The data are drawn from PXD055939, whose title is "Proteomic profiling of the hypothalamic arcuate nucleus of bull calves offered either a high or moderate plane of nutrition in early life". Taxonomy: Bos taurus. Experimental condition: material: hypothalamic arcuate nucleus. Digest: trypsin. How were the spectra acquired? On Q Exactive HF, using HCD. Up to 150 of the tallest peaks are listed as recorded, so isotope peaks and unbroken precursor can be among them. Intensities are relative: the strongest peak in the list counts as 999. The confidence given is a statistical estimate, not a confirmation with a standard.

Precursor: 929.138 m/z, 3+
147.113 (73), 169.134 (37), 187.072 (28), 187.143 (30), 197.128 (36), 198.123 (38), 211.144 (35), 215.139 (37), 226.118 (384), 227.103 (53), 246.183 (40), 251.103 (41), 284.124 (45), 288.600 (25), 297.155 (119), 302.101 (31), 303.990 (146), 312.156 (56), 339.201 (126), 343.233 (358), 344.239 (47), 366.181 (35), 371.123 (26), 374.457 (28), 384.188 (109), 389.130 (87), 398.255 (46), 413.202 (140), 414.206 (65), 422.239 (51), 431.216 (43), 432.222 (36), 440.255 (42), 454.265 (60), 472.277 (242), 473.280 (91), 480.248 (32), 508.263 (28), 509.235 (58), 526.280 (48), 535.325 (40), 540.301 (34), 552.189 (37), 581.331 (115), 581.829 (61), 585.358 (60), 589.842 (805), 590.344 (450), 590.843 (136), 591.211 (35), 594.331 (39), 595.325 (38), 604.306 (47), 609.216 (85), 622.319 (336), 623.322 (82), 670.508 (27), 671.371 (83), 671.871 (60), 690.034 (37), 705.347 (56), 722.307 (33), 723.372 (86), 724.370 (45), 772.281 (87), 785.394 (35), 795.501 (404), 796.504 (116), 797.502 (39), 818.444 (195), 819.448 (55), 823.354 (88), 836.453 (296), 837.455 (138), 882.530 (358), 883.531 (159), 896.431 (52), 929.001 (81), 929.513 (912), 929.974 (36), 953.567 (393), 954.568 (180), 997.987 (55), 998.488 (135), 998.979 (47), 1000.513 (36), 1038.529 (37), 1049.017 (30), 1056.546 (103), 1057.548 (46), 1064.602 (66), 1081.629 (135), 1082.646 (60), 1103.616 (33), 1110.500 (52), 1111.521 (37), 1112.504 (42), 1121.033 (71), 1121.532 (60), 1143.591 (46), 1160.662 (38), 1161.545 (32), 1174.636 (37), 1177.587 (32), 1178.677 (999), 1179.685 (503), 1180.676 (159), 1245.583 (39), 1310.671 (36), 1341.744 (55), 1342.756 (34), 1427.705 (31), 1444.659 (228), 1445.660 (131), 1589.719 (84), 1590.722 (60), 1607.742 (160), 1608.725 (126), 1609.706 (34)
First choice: GPEPQITIGYSGEDYPQASPLLEPVK
Conf.: 99%
Mods: none | Chemical formula: C126H193N29O42 | Monoisotopic mass: 2784.3858 Da | Bonds covered: 17 of 25 | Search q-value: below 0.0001 | Protein match: Neural cell adhesion molecule L1 (L1CAM, A0A3Q1MLS9) | Taxon: Bos taurus | Precursor neutral mass: 2784.392 Da | Residues the ladder does not order: G1-E3, P4-Q5, G9-Y10, S11-D14, P20-L21
Peaks accounted for: y11 = 1178.677 | y11^2 = 589.842 | y11 isotope = 1179.685 | y11^2 isotope = 590.344 | y7 = 795.501 | y9 = 953.567 | int PQ = 226.118 | y3 = 343.233 | y8 = 882.530 | b6 = 622.319 | b8 = 836.453 | y4 = 472.277 | b14 = 1444.659 | b8-H2O = 818.444 | y9 isotope = 954.568 | y8 isotope = 883.531 | b8 isotope = 837.455 | y11^2 2nd isotope = 590.843 | y10 = 1081.629 | b14 isotope = 1445.660 | int PQI = 339.201 | int PQA = 297.155 | y7 isotope = 796.504 | y11-NH3^2 = 581.331 | int PQAS = 384.188 | b10 = 1056.546 | y4 isotope = 473.280 | int SGED = 389.130 | b7 = 723.372 | b15-H2O = 1589.719 | y12^2 = 671.371 | b6 isotope = 623.322 | y1 = 147.113 | y10-NH3 = 1064.602 | y11-NH3^2 isotope = 581.829 | y5 = 585.358 | y4-H2O = 454.265 | y12^2 isotope = 671.871 | b15-H2O isotope = 1590.722 | b5 = 509.235 | y12 = 1341.744 | b8-H2O isotope = 819.448 | int PE = 227.103 | b6-H2O = 604.306 | y3 isotope = 344.239 | b10 isotope = 1057.548 | y7^2 = 398.255 | b7 isotope = 724.370 | b3 = 284.124 | int YS = 251.103 | y2 = 246.183 | y7 2nd isotope = 797.502 | int PQ-CO = 198.123 | y11-H2O = 1160.662 | int IT = 215.139 | b10-H2O = 1038.529 | int PV-CO = 169.134 | int PV = 197.128 | int PL = 211.144 | y12 isotope = 1342.756 | int GED = 302.101 | int IT-CO = 187.143 | int GE = 187.072